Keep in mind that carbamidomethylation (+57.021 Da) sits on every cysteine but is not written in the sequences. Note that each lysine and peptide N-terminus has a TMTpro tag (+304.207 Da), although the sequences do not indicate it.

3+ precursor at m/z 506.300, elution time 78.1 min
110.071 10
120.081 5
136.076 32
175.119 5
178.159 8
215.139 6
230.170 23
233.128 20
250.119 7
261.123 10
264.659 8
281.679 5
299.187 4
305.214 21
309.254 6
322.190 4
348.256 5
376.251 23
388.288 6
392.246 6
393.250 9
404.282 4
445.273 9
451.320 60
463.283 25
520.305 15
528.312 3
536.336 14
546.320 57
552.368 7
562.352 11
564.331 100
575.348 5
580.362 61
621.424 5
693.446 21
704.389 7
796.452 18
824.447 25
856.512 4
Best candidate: ASTPYIEK
Confidence: 99%
Mods: only the fixed ones
Explained intensity: 78%
Cleavages seen: 7 of 7
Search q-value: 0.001
Source protein: FAST kinase domain-containing protein 4 (TBRG4, Q969Z0)
Organism: Homo sapiens
Interpreted peaks: 136.076 = imm Y | 233.128 = internal-PY-CO | 261.123 = internal-PY | 281.679 = y2-H2O(2+) | 305.214 = tag ion | 348.256 = a1 | 376.251 = b1 | 445.273 = b2-H2O | 451.320 = y1 | 463.283 = b2 | 536.336 = a3 | 546.320 = b3-H2O | 562.352 = y2-H2O | 564.331 = b3 | 580.362 = y2 | 693.446 = y3 | 796.452 = a5 | 824.447 = b5 | 856.512 = y4

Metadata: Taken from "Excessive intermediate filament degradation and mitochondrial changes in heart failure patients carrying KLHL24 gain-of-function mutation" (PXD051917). Sampled organism(s): Homo sapiens. Protease: trypsin. Spectra were acquired by HCD fragmentation; the instrument was Orbitrap Exploris 480.